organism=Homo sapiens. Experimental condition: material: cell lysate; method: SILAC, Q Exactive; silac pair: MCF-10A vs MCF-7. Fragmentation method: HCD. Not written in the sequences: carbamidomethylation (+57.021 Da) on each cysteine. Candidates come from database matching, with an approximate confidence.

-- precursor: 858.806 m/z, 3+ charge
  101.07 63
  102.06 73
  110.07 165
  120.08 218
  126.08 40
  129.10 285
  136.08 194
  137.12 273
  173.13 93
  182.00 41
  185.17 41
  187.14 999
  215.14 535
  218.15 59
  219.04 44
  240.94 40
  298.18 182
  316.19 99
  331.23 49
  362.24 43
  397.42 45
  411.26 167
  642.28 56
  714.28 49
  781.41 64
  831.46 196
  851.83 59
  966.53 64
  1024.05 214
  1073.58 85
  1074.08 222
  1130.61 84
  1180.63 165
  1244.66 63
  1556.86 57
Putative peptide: TLTIVDTGIGMTKADLINN[Deamidated]LGTIAK [long shot]; TLTLVDTGIGMTKADLINN[Deamidated]LGTIAK [long shot]; TLTIVDTGIGMTKADLIN[Deamidated]NLGTIAK [long shot]
Neutral mass: 2573.396 Da
Annotation, assuming the first: y1-H2O = 129.10; a2 = 187.14; b2 = 215.14; y2 = 218.15; b3-H2O = 298.18; b3 = 316.19; y3 = 331.23; b4-H2O = 411.26; y8 = 831.46; y19++ = 966.53; y20++ = 1024.05; y21++ = 1073.58; y23++ = 1180.63